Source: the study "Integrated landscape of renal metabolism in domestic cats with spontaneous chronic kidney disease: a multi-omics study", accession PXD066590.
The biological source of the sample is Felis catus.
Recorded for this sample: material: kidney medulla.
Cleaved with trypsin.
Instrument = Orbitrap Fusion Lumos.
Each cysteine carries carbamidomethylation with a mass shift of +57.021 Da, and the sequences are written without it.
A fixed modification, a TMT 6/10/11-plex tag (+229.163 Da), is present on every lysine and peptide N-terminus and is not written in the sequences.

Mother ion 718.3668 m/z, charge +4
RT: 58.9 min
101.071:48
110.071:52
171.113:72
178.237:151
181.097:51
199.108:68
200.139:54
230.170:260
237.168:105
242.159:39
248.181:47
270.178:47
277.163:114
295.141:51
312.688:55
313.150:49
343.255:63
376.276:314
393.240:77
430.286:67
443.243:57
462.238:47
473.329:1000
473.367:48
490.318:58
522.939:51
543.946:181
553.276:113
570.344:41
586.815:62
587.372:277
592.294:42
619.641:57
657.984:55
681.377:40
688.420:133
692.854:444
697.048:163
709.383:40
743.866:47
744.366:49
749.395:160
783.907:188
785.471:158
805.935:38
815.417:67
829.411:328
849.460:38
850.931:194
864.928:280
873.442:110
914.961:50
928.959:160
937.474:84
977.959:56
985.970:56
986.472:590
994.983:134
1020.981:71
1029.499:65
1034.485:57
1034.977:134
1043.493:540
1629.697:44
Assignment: ISHGFNMRPDLCAQDNPTNPK [high]
PTMs: only the fixed ones
Formula: C117[13C]8H198N34[15N]2O37S2
Mass error: +0.4 ppm
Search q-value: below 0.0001
Order taken from the database: H3-G4, F5-N6, M7-R8, P9-D10
Marked peaks:
101.071:48 imm. Q
110.071:52 imm. H
171.113:72 int PT-CO
178.237:151 unknown
181.097:51 int PT-H2O
199.108:68 int PT
200.139:54 unknown
230.170:260 whole tag
237.168:105 y2++
242.159:39 unknown
248.181:47 unknown
270.178:47 unknown
277.163:114 unknown
295.141:51 int NPT-H2O
312.688:55 b4++
313.150:49 int NPT
343.255:63 b1
376.276:314 y1
393.240:77 y5++
430.286:67 b2
443.243:57 b6++
462.238:47 b10+++
473.329:1000 y2
473.367:48 unknown
490.318:58 unknown
522.939:51 unknown
543.946:181 unknown
553.276:113 b12+++
570.344:41 y3-NH3
586.815:62 b8++
587.372:277 y3
592.294:42 unknown
619.641:57 b14+++
657.984:55 b15+++
681.377:40 unknown
688.420:133 y4
692.854:444 b10++
697.048:163 unknown
709.383:40 unknown
743.866:47 unknown
744.366:49 unknown
749.395:160 b11++
783.907:188 unknown
785.471:158 y5
805.935:38 unknown
815.417:67 unknown
829.411:328 b12++
849.460:38 unknown
850.931:194 unknown
864.928:280 b13++
873.442:110 unknown
914.961:50 unknown
928.959:160 b14++
937.474:84 unknown
977.959:56 b15-NH3++
985.970:56 unknown
986.472:590 b15++
994.983:134 unknown
1020.981:71 unknown
1029.499:65 unknown
1034.485:57 b16-H2O++
1034.977:134 b16-NH3++
1043.493:540 b16++
1629.697:44 unknown